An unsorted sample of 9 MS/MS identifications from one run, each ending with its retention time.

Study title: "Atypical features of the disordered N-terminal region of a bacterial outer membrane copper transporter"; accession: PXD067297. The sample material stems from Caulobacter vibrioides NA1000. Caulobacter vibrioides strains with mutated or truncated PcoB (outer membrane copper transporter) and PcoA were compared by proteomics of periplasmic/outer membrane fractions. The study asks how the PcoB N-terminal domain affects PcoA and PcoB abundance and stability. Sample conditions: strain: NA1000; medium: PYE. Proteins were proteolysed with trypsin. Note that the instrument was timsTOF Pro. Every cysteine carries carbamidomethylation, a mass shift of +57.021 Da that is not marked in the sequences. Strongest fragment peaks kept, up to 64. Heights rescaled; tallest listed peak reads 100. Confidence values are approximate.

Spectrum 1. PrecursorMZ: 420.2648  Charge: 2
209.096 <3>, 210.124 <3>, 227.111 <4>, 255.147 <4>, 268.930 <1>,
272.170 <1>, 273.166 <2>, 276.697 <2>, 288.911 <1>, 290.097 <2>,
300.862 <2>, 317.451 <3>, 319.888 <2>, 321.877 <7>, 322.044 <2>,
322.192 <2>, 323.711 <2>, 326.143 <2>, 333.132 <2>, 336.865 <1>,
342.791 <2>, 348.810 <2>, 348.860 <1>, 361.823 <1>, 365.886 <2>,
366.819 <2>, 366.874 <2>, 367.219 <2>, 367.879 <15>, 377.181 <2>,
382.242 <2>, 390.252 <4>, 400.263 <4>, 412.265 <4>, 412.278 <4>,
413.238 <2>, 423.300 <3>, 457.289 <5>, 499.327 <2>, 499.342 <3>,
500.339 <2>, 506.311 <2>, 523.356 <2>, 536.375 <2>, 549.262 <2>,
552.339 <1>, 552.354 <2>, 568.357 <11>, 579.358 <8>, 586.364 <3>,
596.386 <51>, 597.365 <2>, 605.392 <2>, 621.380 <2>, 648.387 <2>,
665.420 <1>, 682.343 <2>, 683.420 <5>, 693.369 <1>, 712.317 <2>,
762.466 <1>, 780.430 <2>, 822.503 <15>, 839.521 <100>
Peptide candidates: {"SRPVKPR": "98%"}
Marked peaks:
mz,ion
227.111,b2-NH3
255.147,y2-NH3
272.170,y2
400.263,y3
499.342,y4
568.357,b5
579.358,y5-NH3
596.386,y5
648.387,b6-NH3
665.420,b6
839.521,precursor
Recorded at 2.3 min

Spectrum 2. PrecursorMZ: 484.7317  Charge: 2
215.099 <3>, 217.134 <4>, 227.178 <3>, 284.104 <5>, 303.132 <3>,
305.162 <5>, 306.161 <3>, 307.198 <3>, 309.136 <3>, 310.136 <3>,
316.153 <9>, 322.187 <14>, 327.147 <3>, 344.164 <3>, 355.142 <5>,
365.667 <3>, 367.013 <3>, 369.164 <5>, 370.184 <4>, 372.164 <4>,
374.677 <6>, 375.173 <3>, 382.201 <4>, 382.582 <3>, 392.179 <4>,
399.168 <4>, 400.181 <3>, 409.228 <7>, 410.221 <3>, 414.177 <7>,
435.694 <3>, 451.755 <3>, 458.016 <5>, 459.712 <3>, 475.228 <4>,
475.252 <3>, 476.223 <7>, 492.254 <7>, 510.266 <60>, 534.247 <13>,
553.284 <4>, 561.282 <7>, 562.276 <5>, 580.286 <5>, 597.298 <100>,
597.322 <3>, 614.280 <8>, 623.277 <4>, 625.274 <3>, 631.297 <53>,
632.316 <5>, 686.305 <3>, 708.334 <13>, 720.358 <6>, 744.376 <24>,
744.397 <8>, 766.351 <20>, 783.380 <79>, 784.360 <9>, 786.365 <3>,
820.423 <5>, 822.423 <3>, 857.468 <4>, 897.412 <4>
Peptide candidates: {"ANWSTSFR": "99%"}
Marked peaks:
mz,ion
305.162,y2-NH3
322.187,y2
355.142,b3-NH3
372.164,b3
476.223,precursor-NH3(2+)
492.254,y4-H2O
510.266,y4
597.298,y5
766.351,y6-NH3
783.380,y6
897.412,y7
Recorded at 26.3 min

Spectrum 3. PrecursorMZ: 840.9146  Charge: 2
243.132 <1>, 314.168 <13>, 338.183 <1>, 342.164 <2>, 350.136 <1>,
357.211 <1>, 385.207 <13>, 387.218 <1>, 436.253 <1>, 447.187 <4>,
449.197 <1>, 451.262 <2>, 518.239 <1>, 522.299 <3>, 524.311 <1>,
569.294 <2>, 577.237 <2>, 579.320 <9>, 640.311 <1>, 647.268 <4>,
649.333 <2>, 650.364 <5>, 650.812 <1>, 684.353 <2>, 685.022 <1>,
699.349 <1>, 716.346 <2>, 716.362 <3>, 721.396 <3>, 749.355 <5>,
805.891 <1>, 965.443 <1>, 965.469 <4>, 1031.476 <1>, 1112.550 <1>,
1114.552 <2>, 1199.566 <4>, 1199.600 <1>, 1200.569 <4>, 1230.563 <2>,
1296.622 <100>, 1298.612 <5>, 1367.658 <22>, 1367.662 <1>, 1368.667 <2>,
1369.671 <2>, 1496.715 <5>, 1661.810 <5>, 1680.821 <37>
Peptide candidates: {"ALEAPSFDEAAGALYR": "99%"}
Marked peaks:
mz,ion
243.132,LE internal
314.168,b3
338.183,y2
350.136,SFD internal
357.211,a4
385.207,b4
447.187,PSFD internal
451.262,y3
522.299,y4
569.294,b6
579.320,y5
640.311,y12-NH3(2+)
647.268,PSFDEA internal
650.364,y6
716.362,b7
721.396,y7
965.469,y9
1031.476,b10
1112.550,y10
1199.566,y11
1200.569,y11+i
1230.563,b13
1296.622,y12
1367.658,y13
1368.667,y13+i
1369.671,y13+2i
1496.715,y14
1680.821,precursor
Recorded at 42.6 min

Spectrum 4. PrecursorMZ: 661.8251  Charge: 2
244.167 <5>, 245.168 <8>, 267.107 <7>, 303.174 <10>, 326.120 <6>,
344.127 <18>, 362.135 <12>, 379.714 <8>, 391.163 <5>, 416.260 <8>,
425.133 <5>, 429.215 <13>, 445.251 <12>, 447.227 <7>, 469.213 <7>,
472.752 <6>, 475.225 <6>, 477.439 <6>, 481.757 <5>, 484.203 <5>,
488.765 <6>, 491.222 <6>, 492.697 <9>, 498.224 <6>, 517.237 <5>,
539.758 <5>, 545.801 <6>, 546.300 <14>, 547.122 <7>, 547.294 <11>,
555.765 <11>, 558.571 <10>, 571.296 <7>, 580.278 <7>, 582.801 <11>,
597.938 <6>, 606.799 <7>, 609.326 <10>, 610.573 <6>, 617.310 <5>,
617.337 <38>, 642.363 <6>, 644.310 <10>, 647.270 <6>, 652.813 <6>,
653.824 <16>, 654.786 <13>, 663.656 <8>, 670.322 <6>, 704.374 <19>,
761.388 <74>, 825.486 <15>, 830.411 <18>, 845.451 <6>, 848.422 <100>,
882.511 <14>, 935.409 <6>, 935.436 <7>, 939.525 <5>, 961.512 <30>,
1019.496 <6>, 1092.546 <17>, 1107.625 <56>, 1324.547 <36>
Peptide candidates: {"ETMLSGSATAAAGR": "99%"}
Marked peaks:
mz,ion
303.174,y3
344.127,b3-H2O
362.135,b3
445.251,y5
447.227,a4
475.225,b4
546.300,y6
617.337,y7
652.813,precursor-H2O(2+)
704.374,y8
761.388,y9
830.411,y10-H2O
848.422,y10
961.512,y11
1092.546,y12
Recorded at 21.1 min

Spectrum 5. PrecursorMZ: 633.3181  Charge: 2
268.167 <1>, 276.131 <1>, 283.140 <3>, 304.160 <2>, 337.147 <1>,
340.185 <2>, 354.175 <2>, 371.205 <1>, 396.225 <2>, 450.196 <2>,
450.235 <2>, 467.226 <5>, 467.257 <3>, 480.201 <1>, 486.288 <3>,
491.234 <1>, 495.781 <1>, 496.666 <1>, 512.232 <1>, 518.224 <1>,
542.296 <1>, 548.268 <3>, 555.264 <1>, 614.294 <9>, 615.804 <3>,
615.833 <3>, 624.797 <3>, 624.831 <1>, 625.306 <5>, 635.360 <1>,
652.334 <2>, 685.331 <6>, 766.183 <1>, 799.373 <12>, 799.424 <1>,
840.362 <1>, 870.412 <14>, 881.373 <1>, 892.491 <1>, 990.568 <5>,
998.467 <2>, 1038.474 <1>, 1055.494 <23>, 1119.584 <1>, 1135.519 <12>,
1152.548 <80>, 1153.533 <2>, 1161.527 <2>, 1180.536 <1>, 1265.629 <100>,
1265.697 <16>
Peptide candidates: {"LPGQANAFYER": "99%"}
Marked peaks:
mz,ion
268.167,b3
283.140,PGQ internal
304.160,y2
354.175,PGQA internal
396.225,b4
450.196,y3-NH3
450.235,b5-NH3
467.226,y3
467.257,b5
614.294,y4
624.797,precursor-NH3(2+)
652.334,b7
685.331,y5
799.373,y6
870.412,y7
998.467,y8
1038.474,y9-NH3
1055.494,y9
1135.519,y10-NH3
1152.548,y10
1265.629,precursor
Recorded at 27.4 min

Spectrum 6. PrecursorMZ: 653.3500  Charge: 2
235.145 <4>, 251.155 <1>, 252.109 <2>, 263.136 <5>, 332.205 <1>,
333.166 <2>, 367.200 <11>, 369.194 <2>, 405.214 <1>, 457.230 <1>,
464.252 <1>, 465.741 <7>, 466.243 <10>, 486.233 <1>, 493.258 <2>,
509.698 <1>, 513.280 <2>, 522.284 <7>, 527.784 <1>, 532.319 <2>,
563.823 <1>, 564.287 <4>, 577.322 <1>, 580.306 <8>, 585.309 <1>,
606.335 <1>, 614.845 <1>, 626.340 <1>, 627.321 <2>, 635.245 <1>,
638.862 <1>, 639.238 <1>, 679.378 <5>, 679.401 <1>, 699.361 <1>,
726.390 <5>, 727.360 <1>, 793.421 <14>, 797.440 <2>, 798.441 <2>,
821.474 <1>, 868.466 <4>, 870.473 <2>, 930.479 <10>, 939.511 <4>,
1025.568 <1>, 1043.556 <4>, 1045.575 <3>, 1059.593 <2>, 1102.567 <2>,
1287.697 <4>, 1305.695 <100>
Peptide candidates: {"YVIHNVAAAYGK": "99%"}
Marked peaks:
mz,ion
235.145,a2
263.136,b2
367.200,y3
457.230,y9-NH3(2+)
465.741,y9(2+)
513.280,b4
522.284,y10(2+)
580.306,y6
627.321,b5
679.378,y7
726.390,b6
793.421,y8
797.440,b7
868.466,b8
930.479,y9
939.511,b9
1043.556,y10
1102.567,b10
1305.695,precursor
Recorded at 23.2 min

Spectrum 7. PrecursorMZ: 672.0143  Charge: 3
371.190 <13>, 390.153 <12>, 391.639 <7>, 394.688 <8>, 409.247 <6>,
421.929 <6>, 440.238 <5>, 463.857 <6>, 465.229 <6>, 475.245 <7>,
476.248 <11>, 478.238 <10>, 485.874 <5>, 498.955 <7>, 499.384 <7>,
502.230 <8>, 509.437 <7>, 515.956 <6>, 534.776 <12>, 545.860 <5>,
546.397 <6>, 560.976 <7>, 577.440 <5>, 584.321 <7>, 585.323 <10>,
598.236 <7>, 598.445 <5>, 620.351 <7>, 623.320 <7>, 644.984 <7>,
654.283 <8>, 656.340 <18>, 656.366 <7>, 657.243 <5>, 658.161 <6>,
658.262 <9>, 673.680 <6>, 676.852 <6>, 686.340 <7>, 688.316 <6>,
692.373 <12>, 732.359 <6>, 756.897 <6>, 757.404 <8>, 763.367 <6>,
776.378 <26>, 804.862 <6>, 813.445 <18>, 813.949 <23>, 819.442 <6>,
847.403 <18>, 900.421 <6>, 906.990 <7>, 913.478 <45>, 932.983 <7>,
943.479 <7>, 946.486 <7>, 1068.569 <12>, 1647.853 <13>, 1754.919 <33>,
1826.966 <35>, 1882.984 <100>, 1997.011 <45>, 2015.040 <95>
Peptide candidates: {"MGAELERPAIVANWPTMK": "99%"}
Marked peaks:
mz,ion
371.190,GAEL internal
465.229,y8-NH3(2+)
476.248,y4
478.238,b9(2+)
502.230,b5
534.776,b10(2+)
584.321,b11(2+)
676.852,b13(2+)
692.373,y12(2+)
756.897,y13(2+)
757.404,y13(2+)+i
776.378,y6
813.445,y14(2+)
813.949,y14(2+)+i
847.403,y7
913.478,y16(2+)
932.983,y17-H2O(2+)
946.486,y8
1068.569,b10
1754.919,y15
1882.984,y17
Recorded at 42.5 min

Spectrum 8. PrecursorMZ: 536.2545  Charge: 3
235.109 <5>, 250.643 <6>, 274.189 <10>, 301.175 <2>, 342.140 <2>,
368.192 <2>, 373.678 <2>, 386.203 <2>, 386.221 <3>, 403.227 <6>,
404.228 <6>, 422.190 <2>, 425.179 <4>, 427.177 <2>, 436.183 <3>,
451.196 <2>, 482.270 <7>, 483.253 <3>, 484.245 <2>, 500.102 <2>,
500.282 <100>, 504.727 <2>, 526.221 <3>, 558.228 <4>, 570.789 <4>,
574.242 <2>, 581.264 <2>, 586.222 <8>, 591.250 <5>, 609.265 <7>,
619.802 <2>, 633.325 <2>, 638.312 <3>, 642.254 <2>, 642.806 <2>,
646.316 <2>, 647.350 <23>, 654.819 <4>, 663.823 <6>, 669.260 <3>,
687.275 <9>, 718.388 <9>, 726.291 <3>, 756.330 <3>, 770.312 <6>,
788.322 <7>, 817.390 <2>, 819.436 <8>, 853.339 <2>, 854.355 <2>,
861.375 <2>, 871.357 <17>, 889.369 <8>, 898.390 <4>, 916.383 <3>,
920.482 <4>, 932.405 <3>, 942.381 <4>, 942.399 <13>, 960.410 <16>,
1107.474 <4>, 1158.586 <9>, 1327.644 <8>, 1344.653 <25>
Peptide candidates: {"DFADHTTTAFPEVR": "99%"}
Marked peaks:
mz,ion
235.109,a2
250.643,y4(2+)
274.189,y2
386.203,y3-NH3
403.227,y3
425.179,ADHT internal
436.183,b8-H2O(2+)
482.270,y4-H2O
483.253,y4-NH3
500.282,y4
558.228,a5
570.789,y10-H2O(2+)
586.222,b5
647.350,y5
663.823,y12-H2O(2+)
669.260,b6-H2O
687.275,b6
718.388,y6
770.312,b7-H2O
788.322,b7
819.436,y7
861.375,a8
871.357,b8-H2O
889.369,b8
920.482,y8
932.405,a9
942.399,b9-H2O
960.410,b9
1107.474,b10
1158.586,y10
1344.653,y12
Recorded at 32.3 min

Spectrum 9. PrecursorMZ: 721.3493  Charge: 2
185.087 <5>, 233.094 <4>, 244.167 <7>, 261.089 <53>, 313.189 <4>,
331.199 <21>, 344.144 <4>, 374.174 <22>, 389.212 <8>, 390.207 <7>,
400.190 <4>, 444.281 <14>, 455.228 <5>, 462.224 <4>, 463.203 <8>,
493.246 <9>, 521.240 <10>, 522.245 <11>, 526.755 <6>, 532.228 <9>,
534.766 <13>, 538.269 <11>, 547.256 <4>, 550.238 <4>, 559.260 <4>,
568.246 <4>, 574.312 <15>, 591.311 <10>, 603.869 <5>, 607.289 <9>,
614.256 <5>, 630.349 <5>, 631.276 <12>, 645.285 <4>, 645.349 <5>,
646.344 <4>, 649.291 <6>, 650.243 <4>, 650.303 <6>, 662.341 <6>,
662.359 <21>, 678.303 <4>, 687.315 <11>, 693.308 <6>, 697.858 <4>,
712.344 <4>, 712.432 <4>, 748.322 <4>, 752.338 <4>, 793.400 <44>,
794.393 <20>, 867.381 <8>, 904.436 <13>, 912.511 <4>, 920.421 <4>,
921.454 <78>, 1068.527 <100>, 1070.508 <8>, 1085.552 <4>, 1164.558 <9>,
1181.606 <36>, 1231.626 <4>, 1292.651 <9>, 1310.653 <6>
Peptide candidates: {"MEIFQMSMLSPK": "99%"}
Marked peaks:
mz,ion
233.094,a2
244.167,y2
261.089,b2
313.189,y3-H2O
331.199,y3
374.174,b3
444.281,y4
463.203,MSML internal
493.246,a4
521.240,b4
534.766,y9(2+)
591.311,y10(2+)
649.291,b5
662.359,y6
712.344,precursor-H2O(2+)
793.400,y7
867.381,b7
904.436,y8-NH3
921.454,y8
1068.527,y9
1164.558,y10-NH3
1181.606,y10
1292.651,y11-H2O
1310.653,y11
Recorded at 49.3 min